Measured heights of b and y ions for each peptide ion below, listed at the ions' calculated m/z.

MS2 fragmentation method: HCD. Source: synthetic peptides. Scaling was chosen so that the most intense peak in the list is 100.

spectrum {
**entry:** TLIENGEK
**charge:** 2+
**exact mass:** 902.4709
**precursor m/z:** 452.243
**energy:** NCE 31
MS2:
	147.113 <26.4%> = y1
	215.139 <47.9%> = b2
	276.155 <2.6%> = y2
	328.223 <1.3%> = b3
	333.177 <5.5%> = y3
	345.177 <2.1%> = y6++
	401.719 <0.3%> = y7++
	447.220 <16.0%> = y4
	571.309 <0.1%> = b5
	576.262 <27.7%> = y5
	628.330 <0.5%> = b6
	689.346 <100.0%> = y6
	802.430 <8.9%> = y7
}

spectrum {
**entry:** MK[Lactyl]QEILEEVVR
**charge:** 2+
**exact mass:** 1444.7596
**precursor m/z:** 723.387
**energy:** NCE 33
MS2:
	175.119 <89.3%> = y1
	332.164 <41.1%> = b2
	373.256 <10.9%> = y3
	460.222 <17.1%> = b3
	502.298 <15.5%> = y4
	631.341 <16.4%> = y5
	744.425 <41.9%> = y6
	857.509 <40.0%> = y7
	986.552 <60.5%> = y8
	1114.610 <100.0%> = y9
}

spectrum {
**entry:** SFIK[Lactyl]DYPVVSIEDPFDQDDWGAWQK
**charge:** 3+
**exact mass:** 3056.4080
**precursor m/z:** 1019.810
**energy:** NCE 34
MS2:
	147.113 <23.3%> = y1
	235.108 <63.9%> = b2
	275.171 <48.0%> = y2
	332.171 <4.0%> = b5++
	348.192 <26.2%> = b3
	461.251 <85.5%> = y3
	462.229 <12.1%> = b7++
	511.763 <3.4%> = b8++
	532.288 <39.9%> = y4
	548.308 <29.8%> = b4
	589.309 <100.0%> = y5
	663.335 <52.6%> = b5
	746.828 <46.4%> = y12++
	775.389 <85.4%> = y6
	804.342 <8.4%> = y13++
	826.398 <88.3%> = b6
	890.416 <46.6%> = y7
	923.451 <18.5%> = b7
	1005.442 <49.2%> = y8
	1022.519 <35.8%> = b8
	1121.588 <13.6%> = b9
	1133.501 <30.5%> = y9
	1208.620 <9.0%> = b10
	1248.528 <71.1%> = y10
	1395.596 <31.2%> = y11
	1492.649 <94.3%> = y12
	1607.676 <21.0%> = y13
	1736.719 <9.7%> = y14
	1936.835 <2.9%> = y16
}

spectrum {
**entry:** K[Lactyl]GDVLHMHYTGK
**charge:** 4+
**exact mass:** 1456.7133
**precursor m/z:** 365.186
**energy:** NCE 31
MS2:
	147.113 <40.2%> = y1
	153.095 <1.6%> = y3++
	204.134 <55.7%> = y2
	234.626 <20.8%> = y4++
	246.120 <0.4%> = y6+++
	258.145 <44.2%> = b2
	291.806 <9.7%> = y7+++
	293.166 <0.4%> = b5++
	303.156 <12.4%> = y5++
	305.182 <61.0%> = y3
	330.832 <12.0%> = b8+++
	361.695 <26.2%> = b6++
	362.524 <9.7%> = y9+++
	368.676 <22.8%> = y6++
	373.172 <68.1%> = b3
	400.866 <11.2%> = y10+++
	418.869 <4.1%> = b10+++
	419.873 <23.7%> = y11+++
	427.215 <6.2%> = b7++
	437.205 <100.0%> = y7++
	437.877 <5.4%> = b11+++
	468.245 <41.8%> = y4
	472.240 <43.6%> = b4
	493.747 <60.0%> = y8++
	495.745 <20.4%> = b8++
	543.282 <22.7%> = y9++
	585.324 <5.8%> = b5
	600.795 <3.3%> = y10++
	605.304 <15.3%> = y5
	627.800 <0.2%> = b10++
	629.306 <2.6%> = y11++
	722.383 <9.1%> = b6
	736.345 <19.4%> = y6
	853.424 <11.7%> = b7
	873.404 <0.7%> = y7
	990.483 <1.4%> = b8
}

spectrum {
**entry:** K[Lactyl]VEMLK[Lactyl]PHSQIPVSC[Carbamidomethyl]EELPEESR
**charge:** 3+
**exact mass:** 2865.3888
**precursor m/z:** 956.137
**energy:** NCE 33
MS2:
	175.119 <31.1%> = y1
	262.151 <28.1%> = y2
	300.192 <64.8%> = b2
	391.194 <13.4%> = y3
	429.234 <69.6%> = b3
	560.275 <19.5%> = b4
	617.289 <100.0%> = y5
	661.842 <12.3%> = b10++
	673.359 <16.2%> = b5
	730.373 <41.2%> = y6
	859.416 <29.8%> = y7
	873.475 <14.6%> = b6
	988.458 <33.2%> = y8
	1069.019 <78.7%> = b17++
	1107.587 <12.2%> = b8
	1322.677 <16.6%> = b10
	1435.761 <29.1%> = b11
}

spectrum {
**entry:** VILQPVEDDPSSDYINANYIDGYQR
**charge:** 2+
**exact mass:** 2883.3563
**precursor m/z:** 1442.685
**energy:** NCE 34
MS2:
	175.119 <24.0%> = y1
	213.160 <66.5%> = b2
	303.178 <10.1%> = y2
	326.244 <19.1%> = b3
	523.262 <100.0%> = y4
	638.289 <27.5%> = y5
	751.373 <16.9%> = y6
	914.437 <21.9%> = y7
	1028.480 <16.3%> = y8
	1099.517 <14.8%> = y9
	1213.560 <31.0%> = y10
	1326.644 <13.7%> = y11
	1489.707 <18.4%> = y12
	1875.851 <22.4%> = y16
}

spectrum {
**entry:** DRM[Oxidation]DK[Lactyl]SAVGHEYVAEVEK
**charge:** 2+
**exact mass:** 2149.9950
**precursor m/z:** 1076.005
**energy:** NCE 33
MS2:
	147.113 <22.2%> = y1
	272.135 <10.3%> = b2
	276.155 <27.5%> = y2
	375.224 <37.6%> = y3
	504.266 <30.7%> = y4
	534.198 <22.2%> = b4
	575.304 <65.9%> = y5
	593.269 <20.6%> = b10++
	657.791 <100.0%> = b11++
	674.372 <20.6%> = y6
	739.322 <66.4%> = b12++
	788.857 <48.5%> = b13++
	824.375 <39.9%> = b14++
	837.435 <30.6%> = y7
	888.896 <78.1%> = b15++
	892.383 <9.0%> = b7
	938.431 <24.5%> = b16++
	966.478 <28.3%> = y8
	991.451 <23.4%> = b8
	1018.491 <8.7%> = y17++
	1048.473 <21.7%> = b9
	1103.537 <12.1%> = y9
	1160.558 <19.8%> = y10
	1185.532 <20.8%> = b10
	1314.574 <18.5%> = b11
	1617.812 <9.8%> = y14
}